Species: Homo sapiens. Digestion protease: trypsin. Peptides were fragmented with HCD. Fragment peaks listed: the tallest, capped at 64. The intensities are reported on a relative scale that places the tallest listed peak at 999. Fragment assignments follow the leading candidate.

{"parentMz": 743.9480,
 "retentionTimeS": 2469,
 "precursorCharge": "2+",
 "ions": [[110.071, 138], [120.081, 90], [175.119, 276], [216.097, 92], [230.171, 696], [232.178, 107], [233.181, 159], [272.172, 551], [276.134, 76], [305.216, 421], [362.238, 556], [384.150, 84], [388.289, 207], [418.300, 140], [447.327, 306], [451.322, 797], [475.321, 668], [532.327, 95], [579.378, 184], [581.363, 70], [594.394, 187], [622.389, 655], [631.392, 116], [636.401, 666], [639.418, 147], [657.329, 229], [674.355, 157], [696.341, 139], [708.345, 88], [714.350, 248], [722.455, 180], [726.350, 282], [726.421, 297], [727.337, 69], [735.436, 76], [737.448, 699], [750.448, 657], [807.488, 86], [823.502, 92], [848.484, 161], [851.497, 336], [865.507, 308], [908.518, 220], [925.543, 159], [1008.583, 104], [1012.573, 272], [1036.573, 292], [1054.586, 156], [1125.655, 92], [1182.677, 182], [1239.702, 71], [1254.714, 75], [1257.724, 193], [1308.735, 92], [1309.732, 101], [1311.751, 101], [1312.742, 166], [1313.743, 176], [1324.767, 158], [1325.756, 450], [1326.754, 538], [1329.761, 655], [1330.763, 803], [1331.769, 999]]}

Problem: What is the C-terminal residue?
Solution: Lysine, K.

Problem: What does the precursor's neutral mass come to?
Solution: 1485.881 Da, obtained as 2 × (m/z − 1.00728).

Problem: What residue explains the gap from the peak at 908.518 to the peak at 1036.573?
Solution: The gap amounts to 128.055; the matching residue is glutamine (Q) at residue mass 128.059.

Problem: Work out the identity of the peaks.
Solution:
Imm-F	120.081
int(FQ)	276.134
cleaved tag	305.216
b1	362.238
a2	447.327
y1	451.322
b2	475.321
y2	579.378
a3	594.394
b3	622.389
y3	636.401
a4	722.455
precursor-NH3²⁺	735.436
y4	737.448
b4	750.448
a5	823.502
y5-NH3	848.484
b5	851.497
y5	865.507
b6	908.518
a7	1008.583
y6	1012.573
b7	1036.573
y7	1125.655

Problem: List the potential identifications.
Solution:
  (+304.21)-GLFQTGQK(+304.21), 99%

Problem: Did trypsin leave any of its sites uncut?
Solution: It has none.

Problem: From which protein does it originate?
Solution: DNA replication complex GINS protein PSF3 (GINS3, Q9BRX5), residues 174 to 181.

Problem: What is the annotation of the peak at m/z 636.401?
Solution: m/z 636.401, ion y3, the last 3 residues (GQK), charge 1+.

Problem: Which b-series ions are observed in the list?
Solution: b1, b2, b3, b4, b5, b6 and b7.